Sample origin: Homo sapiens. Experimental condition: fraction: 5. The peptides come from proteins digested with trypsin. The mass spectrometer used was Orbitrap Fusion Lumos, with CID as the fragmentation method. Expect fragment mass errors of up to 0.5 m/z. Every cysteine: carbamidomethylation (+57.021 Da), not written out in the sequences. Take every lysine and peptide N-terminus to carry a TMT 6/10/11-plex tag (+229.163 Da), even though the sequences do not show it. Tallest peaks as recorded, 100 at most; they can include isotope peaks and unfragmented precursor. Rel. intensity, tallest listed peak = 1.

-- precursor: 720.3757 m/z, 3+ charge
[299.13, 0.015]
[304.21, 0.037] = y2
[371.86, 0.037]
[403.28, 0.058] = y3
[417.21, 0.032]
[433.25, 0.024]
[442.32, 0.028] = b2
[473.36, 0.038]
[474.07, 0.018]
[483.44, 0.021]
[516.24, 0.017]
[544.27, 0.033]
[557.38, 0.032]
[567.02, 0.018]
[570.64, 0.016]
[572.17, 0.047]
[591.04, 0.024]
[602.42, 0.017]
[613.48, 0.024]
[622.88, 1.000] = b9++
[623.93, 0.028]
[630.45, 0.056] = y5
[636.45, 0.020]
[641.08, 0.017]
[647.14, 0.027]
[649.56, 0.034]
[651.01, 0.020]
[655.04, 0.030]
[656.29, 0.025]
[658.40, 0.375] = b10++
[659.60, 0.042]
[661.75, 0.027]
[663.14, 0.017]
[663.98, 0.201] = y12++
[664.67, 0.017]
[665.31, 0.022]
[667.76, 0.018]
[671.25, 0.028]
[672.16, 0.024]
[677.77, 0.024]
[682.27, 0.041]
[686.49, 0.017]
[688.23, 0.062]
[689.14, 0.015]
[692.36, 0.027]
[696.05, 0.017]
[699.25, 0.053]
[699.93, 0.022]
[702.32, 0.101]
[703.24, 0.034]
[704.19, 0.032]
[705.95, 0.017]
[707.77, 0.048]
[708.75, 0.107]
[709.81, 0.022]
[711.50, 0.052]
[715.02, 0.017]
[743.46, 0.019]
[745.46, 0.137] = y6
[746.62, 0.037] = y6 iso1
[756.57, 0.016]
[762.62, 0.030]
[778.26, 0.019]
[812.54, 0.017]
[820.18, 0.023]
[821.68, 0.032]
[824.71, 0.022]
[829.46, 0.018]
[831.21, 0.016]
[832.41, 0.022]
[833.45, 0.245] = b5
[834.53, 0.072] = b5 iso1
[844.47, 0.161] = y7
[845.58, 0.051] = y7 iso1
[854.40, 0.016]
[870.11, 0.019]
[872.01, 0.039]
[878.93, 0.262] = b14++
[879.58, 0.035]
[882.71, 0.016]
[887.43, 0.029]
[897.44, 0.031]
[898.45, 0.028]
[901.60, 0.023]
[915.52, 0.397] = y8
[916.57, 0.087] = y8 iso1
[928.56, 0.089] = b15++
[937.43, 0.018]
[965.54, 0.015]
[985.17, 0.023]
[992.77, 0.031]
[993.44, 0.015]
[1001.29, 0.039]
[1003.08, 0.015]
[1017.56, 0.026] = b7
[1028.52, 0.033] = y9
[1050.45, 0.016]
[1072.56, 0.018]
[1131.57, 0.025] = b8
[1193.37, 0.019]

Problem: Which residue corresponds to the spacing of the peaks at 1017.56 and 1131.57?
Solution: The interval measures 114.01 and matches asparagine (N), residue mass 114.04.

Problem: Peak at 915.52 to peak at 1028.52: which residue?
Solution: With a residue mass of 113.08, leucine or isoleucine (L/I) matches the gap of 113.00.

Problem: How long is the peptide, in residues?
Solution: Residue count: 17.

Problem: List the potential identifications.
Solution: VLCCAPSNIAVDNLVER, very high, 99%

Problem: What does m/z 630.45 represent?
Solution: m/z 630.45 corresponds to y5, i.e. the last 5 residues (NLVER), charge 1+.

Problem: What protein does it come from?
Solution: DNA-binding protein SMUBP-2 (IGHMBP2, P38935), residues 238 to 254.

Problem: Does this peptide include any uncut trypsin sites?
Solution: Count: 0.